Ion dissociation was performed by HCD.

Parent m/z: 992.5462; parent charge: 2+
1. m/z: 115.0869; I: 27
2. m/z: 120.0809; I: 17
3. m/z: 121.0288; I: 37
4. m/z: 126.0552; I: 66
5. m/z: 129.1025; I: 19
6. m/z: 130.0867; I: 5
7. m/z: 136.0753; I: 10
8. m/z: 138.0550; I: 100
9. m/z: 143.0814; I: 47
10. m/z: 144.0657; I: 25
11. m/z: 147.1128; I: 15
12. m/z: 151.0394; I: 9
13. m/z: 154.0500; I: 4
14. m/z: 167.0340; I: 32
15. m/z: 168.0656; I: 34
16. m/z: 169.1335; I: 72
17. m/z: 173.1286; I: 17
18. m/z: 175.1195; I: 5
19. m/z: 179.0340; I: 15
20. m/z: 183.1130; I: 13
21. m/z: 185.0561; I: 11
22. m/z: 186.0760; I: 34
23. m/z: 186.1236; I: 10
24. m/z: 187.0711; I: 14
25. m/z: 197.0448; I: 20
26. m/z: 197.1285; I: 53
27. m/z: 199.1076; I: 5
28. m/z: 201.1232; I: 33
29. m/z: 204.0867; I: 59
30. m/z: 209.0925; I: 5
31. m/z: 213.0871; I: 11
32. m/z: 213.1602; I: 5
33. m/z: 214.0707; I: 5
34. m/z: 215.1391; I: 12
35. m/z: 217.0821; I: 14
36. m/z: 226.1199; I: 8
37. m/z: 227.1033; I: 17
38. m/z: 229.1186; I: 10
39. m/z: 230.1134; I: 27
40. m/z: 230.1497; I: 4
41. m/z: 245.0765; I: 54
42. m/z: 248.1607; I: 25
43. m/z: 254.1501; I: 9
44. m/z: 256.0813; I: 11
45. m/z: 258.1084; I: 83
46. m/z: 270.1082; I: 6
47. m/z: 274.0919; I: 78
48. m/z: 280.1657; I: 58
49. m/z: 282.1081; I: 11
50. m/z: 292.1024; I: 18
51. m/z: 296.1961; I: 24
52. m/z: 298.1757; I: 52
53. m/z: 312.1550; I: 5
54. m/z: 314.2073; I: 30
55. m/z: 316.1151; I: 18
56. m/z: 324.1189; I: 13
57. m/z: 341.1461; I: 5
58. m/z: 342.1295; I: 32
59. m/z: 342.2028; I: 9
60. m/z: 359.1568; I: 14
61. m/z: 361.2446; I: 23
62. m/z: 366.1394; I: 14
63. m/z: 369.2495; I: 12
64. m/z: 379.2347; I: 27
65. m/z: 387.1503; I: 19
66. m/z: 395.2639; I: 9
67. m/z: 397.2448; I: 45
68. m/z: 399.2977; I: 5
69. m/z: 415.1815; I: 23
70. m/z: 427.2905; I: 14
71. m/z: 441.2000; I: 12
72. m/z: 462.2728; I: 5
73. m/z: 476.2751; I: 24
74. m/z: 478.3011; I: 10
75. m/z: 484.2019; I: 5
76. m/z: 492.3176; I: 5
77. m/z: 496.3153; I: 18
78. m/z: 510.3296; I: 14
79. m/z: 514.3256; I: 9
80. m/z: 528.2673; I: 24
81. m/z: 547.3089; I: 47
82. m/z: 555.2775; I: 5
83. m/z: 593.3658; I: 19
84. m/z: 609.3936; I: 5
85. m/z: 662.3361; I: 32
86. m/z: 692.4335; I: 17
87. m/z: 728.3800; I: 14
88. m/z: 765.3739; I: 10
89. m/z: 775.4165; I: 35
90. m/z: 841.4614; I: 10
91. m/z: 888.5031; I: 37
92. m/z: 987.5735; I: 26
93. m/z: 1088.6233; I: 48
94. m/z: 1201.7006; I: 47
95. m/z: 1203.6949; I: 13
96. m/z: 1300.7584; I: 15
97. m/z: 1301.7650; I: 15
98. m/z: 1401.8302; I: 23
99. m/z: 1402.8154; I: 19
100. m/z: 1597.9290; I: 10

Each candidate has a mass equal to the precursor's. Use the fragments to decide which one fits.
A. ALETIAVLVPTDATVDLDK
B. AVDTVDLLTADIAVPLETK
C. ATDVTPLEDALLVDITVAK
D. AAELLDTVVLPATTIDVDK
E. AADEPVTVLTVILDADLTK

Selected: E, AADEPVTVLTVILDADLTK. Counting the matched b and y ions gives 1 for A, 3 for B, 2 for C, 2 for D and 18 for E.

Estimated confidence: 99%
Annotation: 258.1084 = b3; 280.1657 = PVT-H2O internal; 298.1757 = PVT internal; 1088.6233 = y10; 1201.7006 = y11; 143.0814 = b2; 547.3089 = y5; 397.2448 = PVTV internal; 888.5031 = y8; 775.4165 = y7; 662.3361 = y6; 342.1295 = DEP internal; 314.2073 = TVL internal; 230.1134 = a3; 115.0869 = a2; 987.5735 = y9; 248.1607 = y2; 476.2751 = y4; 296.1961 = TVL-H2O internal; 415.1815 = LDAD internal; 1401.8302 = y13; 361.2446 = y3; 129.1025 = y1-H2O; 387.1503 = b4; 316.1151 = ADE internal; 1301.7650 = y12+i; 147.1128 = y1; 1300.7584 = y12; 427.2905 = LTVI internal; 510.3296 = PVTVL internal; 359.1568 = a4; 324.1189 = DEP-H2O internal; 441.2000 = DEPV internal; 765.3739 = b8-H2O; 1597.9290 = y15; 342.2028 = ILD internal; 130.0867 = y1-NH3; 484.2019 = b5; 230.1497 = y2-H2O